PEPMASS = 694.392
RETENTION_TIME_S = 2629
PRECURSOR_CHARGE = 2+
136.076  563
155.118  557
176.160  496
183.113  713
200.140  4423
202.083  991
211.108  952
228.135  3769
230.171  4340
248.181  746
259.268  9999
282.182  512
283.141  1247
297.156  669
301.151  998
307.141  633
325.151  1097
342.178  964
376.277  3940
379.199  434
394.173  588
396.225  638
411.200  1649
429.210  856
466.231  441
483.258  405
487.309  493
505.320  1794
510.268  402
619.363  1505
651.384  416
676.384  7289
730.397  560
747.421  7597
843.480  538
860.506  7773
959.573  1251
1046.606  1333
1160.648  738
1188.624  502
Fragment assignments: y1 +K[TMT6plex] (376.28), y2 +E (505.32), y3 +N (619.36), y4 +G (676.38), y5 +A (747.42), y6 +L (860.51), y7 +V (959.57), y8 +S (1046.61), y9 +N (1160.65), b2 +NL (228.14), b3 +N (342.18), b4 +S (429.21), y2-H2O (487.31), y5-NH3 (730.40), y6-NH3 (843.48), b2-NH3 (211.11), b3-NH3 (325.15), b4-H2O (411.20), b5-H2O (510.27), a2 (200.14), internal NS (202.08), internal NSV-H2O (283.14), internal NSV (301.15), intact tag (230.17)
Top hit: NLNSVLAGNEK[TMT6plex]
Reliability: 99%
PTMs: a TMT 6/10/11-plex tag on K11 | Formula: C56[13C]4H103N16[15N]O20 | Calculated monoisotopic mass: 1386.7670 Da | Intensity explained: 76% | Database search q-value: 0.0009 | From protein: Arginase (rocF, P39138) | Location: 65-75 | Protein's organism: Bacillus subtilis | Order taken from the database: N1-L2

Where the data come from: The sample derives from Bacillus subtilis PY79. Conditions of this sample: strain: PY79; material: mature spores; extract: high pH reversed-phase peptide fraction; fraction: 2. The digest was prepared with trypsin. Instrument used: Orbitrap Fusion.